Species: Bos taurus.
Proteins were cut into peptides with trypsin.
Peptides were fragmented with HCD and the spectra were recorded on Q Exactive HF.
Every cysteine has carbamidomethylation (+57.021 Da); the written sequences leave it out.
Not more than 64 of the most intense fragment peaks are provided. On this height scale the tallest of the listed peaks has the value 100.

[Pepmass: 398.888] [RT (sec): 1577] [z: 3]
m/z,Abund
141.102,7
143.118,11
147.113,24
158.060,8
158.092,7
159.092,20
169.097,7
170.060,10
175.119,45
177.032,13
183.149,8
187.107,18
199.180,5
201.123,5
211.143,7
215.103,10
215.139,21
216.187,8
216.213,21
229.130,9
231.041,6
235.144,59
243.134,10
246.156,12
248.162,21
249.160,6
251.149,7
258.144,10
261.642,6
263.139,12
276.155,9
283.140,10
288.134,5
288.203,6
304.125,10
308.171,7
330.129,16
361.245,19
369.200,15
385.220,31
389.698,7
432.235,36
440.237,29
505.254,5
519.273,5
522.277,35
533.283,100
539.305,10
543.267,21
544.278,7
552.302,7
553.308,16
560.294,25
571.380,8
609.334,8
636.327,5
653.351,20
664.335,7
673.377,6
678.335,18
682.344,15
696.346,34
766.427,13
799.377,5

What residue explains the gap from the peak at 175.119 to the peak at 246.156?
The difference is 71.037, which corresponds to alanine (A), residue mass 71.037.

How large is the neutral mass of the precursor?
By the relation M = (m/z − 1.00728) × 3, M is 1193.642 Da.

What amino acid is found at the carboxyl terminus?
That is arginine (R).

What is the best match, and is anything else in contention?
RLDHLQWAR
Match confidence: almost certain
Other possibilities: none found

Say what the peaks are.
[(158.09, "y1-NH3+"), (159.09, "W immonium"), (175.12, "y1+"), (229.13, "y2-NH3+"), (246.16, "y2+"), (261.64, "b4++"), (385.22, "b3+"), (432.24, "y3+"), (505.25, "b4-NH3+"), (522.28, "b4+"), (543.27, "y4-NH3+"), (560.29, "y4+"), (673.38, "y5+")]